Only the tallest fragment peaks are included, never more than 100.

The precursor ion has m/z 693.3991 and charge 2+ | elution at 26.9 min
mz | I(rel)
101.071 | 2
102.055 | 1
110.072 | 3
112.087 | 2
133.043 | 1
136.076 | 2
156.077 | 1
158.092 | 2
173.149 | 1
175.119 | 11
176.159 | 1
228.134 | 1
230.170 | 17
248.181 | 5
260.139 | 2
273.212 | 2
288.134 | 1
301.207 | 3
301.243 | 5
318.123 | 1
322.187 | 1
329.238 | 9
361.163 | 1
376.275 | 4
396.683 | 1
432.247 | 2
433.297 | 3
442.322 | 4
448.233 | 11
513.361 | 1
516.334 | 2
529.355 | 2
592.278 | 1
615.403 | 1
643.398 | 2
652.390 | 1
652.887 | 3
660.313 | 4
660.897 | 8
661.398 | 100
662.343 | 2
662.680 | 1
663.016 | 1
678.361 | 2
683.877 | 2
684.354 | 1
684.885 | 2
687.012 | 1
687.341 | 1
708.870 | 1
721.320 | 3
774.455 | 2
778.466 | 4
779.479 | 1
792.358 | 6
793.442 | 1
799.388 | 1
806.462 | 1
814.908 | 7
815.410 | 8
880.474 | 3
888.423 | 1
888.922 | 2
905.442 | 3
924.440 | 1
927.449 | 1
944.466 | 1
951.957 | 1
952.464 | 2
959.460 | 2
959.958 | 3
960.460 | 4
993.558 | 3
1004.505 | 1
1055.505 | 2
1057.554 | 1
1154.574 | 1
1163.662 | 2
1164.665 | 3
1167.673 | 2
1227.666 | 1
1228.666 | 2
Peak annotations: 136.076 (imm. Y), 230.170 (tag ion), 301.243 (a1), 329.238 (b1), 376.275 (y1), 433.297 (y2), 442.322 (b2), 516.334 (y3-CH4SO), 529.355 (b3), 615.403 (a4), 643.398 (b4), 661.398 (p-CH4SO^2), 684.885 (p-NH3^2), 778.466 (a5), 793.442 (y5-CH4SO), 806.462 (b5), 880.474 (y6-CH4SO), 927.449 (y6-NH3), 944.466 (y6), 993.558 (y7-CH4SO), 1057.554 (y7)
Sequence: (+229.16)-VLSNYM(+15.99)GK(+229.16) (prob. 90%)
Mods: a TMT 6/10/11-plex tag on the N-terminus, oxidation on M6 and a TMT 6/10/11-plex tag on K8
Monoisotopic mass: 1384.7790 Da
Mass error: +3.3 ppm
Intensity explained: 53%
Backbone bonds with an ion: 7 of 7
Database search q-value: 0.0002
Likely co-fragmented peptide: (+229.16)-AMC(+57.02)EAIVQQRPDIC(+57.02)R (3+), giving 175.119 (y1), 432.247 (b2), 448.233 (y3), 592.278 (b3), 660.313 (y5), 721.320 (b4), 792.358 (b5), 905.442 (b6), 1004.505 (b7)

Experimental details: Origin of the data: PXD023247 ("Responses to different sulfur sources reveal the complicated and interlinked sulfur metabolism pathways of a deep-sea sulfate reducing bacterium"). Organism: Oceanidesulfovibrio marinus. Experimental condition: run type: fraction series; strain: CS1; material: cells. Protease: trypsin. Precursors were fragmented using HCD; instrument: Q Exactive Plus.